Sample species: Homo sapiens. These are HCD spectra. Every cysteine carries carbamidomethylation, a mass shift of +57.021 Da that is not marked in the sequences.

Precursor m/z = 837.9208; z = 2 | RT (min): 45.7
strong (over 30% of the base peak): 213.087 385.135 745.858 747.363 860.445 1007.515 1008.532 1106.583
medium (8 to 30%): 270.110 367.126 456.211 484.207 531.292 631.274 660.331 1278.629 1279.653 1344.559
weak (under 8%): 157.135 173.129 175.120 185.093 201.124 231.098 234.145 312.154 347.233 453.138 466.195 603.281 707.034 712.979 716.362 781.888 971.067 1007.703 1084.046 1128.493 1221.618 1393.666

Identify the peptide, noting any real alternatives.
LAPDGDVFLSEEQVR - 99%

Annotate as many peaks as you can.
175.120 -> y1; 531.292 -> y4; 660.331 -> y5; 747.363 -> y6; 860.445 -> y7; 1007.515 -> y8; 1106.583 -> y9; 1221.618 -> y10; 1278.629 -> y11; 1393.666 -> y12; 745.858 -> y13 2+; 157.135 -> a2; 173.129 -> internal-LS-CO; 185.093 -> internal-PD-CO; 201.124 -> internal-LS; 213.087 -> internal-PD; 270.110 -> internal-PDG; 385.135 -> internal-PDGD; 484.207 -> internal-PDGDV; 631.274 -> internal-PDGDVF

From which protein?
NAD-dependent protein lipoamidase sirtuin-4, mitochondrial (SIRT4, Q9Y6E7), residues 199 to 213.